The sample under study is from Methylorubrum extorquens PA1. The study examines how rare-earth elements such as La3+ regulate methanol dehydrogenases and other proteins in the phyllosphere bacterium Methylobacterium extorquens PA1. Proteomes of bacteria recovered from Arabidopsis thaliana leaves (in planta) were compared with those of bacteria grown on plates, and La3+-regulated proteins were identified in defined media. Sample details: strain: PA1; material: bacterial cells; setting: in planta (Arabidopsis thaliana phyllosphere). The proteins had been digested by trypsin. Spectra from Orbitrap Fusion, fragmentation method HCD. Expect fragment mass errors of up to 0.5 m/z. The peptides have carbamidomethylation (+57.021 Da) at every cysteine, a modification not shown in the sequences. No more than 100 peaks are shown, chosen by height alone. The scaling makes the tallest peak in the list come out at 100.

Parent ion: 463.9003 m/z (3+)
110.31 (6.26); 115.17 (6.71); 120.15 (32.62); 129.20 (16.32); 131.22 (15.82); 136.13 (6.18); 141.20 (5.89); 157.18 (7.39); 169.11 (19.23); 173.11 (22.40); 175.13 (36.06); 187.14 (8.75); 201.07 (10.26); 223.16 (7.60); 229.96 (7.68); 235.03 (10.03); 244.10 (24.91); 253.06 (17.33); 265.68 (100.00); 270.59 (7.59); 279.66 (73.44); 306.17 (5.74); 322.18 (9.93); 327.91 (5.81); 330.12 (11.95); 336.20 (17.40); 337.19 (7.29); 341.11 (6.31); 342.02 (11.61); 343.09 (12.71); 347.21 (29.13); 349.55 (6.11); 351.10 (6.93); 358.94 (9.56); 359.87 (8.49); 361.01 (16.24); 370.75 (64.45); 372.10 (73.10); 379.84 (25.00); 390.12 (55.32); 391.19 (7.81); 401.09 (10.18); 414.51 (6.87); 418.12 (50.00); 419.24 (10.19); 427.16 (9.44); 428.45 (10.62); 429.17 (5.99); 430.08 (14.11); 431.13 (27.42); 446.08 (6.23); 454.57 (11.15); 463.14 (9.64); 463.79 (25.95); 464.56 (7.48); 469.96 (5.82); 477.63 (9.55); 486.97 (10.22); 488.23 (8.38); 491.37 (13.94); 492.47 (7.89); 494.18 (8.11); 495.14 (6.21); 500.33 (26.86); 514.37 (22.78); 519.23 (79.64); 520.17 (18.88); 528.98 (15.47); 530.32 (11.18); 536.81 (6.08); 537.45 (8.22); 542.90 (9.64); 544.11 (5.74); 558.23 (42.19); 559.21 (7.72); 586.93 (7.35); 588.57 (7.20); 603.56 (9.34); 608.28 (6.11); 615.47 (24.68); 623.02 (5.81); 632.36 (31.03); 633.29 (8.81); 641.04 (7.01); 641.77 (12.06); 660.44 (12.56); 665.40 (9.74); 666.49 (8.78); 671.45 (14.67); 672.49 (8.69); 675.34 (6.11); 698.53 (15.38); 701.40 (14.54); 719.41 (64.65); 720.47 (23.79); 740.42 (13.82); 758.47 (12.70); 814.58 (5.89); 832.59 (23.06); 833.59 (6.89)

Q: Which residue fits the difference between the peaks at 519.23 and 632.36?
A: The residue matching the gap of 113.13 is leucine or isoleucine (L/I), residue mass 113.08.

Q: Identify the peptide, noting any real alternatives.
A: HDHPAISLTAGDR (prob. 0.99)

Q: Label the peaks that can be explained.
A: 175.13 y1 +R; 347.21 y3 +GD; 418.12 y4 +A; 519.23 y5 +T; 632.36 y6 +L; 719.41 y7 +S; 253.06 b2 +HD; 390.12 b3 +H; 244.10 b4²⁺ +P; 558.23 b5 +A; 279.66 b5²⁺; 336.20 b6²⁺ +I; 379.84 b7²⁺ +S; 486.97 b9²⁺ +LT; 608.28 b12²⁺ +AGD; 157.18 y1-H2O; 330.12 y3-NH3; 372.10 b3-H2O; 370.75 b7-H2O²⁺; 391.19 b3+i; 419.24 y4+i; 520.17 y5+i; 559.21 b5+i; 633.29 y6+i; 720.47 y7+i